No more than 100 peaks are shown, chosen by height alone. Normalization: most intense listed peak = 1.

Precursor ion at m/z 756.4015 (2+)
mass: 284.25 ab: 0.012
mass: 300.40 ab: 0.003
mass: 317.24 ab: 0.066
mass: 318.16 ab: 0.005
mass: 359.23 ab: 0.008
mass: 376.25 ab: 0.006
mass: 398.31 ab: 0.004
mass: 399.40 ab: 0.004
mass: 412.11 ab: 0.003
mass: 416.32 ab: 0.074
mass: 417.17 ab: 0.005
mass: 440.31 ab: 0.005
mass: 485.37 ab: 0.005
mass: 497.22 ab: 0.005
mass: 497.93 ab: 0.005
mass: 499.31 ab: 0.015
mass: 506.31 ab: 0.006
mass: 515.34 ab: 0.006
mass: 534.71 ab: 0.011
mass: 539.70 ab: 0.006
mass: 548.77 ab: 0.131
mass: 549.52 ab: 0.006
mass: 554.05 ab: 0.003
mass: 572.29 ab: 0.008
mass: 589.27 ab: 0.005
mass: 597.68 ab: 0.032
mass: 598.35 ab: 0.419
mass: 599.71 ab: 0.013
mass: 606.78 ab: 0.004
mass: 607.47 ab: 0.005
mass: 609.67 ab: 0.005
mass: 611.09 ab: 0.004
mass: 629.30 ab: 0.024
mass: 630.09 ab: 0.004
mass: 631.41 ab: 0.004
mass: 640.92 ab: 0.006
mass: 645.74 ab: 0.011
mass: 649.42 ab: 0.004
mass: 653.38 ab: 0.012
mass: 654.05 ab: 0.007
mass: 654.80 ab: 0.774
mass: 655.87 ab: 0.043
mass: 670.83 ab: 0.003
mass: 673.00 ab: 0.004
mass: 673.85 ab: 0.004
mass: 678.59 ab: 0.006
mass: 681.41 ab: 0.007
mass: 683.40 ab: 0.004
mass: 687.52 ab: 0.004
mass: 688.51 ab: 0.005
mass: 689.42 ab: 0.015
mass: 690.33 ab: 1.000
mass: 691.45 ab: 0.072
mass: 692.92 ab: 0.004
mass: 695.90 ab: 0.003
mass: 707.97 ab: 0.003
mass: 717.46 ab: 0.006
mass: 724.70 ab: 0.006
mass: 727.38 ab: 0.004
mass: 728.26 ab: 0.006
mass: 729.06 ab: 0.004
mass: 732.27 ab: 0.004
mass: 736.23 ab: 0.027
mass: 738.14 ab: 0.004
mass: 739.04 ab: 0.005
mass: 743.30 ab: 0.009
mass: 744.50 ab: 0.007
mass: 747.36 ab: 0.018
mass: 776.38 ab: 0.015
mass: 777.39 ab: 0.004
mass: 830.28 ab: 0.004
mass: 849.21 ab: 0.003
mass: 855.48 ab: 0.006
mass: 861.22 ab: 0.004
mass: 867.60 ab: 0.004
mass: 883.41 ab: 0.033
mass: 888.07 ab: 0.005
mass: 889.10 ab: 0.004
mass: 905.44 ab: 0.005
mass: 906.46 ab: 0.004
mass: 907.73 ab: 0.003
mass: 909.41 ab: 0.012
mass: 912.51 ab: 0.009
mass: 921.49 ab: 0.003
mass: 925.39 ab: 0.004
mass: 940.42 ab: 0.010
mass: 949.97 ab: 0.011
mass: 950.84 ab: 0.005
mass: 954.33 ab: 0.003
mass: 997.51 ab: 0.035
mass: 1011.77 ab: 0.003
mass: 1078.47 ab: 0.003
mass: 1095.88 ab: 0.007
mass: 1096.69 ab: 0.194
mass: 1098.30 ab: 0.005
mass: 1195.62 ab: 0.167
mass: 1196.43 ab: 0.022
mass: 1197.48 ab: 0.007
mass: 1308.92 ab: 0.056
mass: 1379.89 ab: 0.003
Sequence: [+229.1629]-EFTEFGGVVLAN
Chance of being right: 99%
Runners-up: none
PTMs: a TMT 6/10/11-plex tag on the N-terminus
Molecular formula: C67[13C]4H107N14[15N]O21
Calculated mass: 1510.7870 Da
Precursor mass error: +0.9 ppm
Matched intensity: 19%
Bond coverage: 6 of 11
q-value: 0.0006
Measured neutral mass: 1510.788 Da
Fragment assignments:
mz,ion
317.24,y3
416.32,y4
417.17,y4 isotope
629.30,y7
736.23,b4
883.41,b5
997.51,b7
1096.69,b8
1195.62,b9
1196.43,b9 isotope
1308.92,b10

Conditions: The origin of the sample is Paratrimastix pyriformis. Experimental condition: material: cells; tmt channels: differential centrifugation subcellular fractions (LOPIT). Protein cleavage by trypsin. Fragmentation was carried out by CID, with Orbitrap Fusion as the instrument. The fragment scans are low resolution (about ±0.5 m/z).